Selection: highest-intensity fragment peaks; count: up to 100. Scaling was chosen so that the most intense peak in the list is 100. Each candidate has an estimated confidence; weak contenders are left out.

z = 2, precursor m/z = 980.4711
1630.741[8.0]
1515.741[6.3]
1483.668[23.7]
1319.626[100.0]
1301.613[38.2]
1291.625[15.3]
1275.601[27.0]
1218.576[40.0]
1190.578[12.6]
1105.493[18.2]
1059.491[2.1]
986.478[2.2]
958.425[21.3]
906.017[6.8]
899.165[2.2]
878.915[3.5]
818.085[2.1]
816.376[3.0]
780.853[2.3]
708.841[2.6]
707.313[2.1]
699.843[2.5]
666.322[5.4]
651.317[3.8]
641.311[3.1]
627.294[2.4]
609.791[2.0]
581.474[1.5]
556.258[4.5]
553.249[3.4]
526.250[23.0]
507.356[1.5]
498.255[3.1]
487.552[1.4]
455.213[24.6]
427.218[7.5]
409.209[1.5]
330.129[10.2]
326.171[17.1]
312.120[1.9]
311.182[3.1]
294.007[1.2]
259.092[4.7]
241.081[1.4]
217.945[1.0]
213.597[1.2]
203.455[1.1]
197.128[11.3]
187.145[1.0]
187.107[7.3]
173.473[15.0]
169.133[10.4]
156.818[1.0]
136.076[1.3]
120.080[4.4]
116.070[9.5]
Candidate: GPRPEEYEFLTPVEEAP
Certainty: confident, 99%
Alternative assignments: n/a
PTMs: none; Theoretical neutral mass: 1958.9262 Da; Error: +0.8 ppm; Intensity explained: 76%; Bonds covered: 10 of 16; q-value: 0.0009; Measured neutral mass: 1958.928 Da
Ion assignments:
116.070 → y1 +P
187.107 → y2 +A
641.311 → y6
311.182 → b3 +GPR
666.322 → b6 +PEE
958.425 → b8 +YE
1105.493 → b9 +F
553.249 → b9^2
1218.576 → b10 +L
609.791 → b10^2
1319.626 → b11 +T
708.841 → b12^2 +P
1515.741 → b13 +V
526.250 → y5-18
1301.613 → b11-18
699.843 → b12-18^2
1190.578 → a10
1291.625 → a11
169.133 → internal PV-28
197.128 → internal PV
241.081 → internal EE-18
259.092 → internal EE
312.120 → internal EEA-18
326.171 → internal PVE
330.129 → internal EEA
427.218 → internal TPVE
455.213 → internal PVEE
120.080 → imm(F)
136.076 → imm(Y)

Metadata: Species sampled: Homo sapiens. Conditions of this sample: material: B lymphoblastoid cells (EBV-transformed), HLA-DQ8 immunopurified peptides; extract: anti-HLA-DQ immunoaffinity, acid elution. Protease digestion: not performed. The spectra were recorded on Orbitrap Fusion.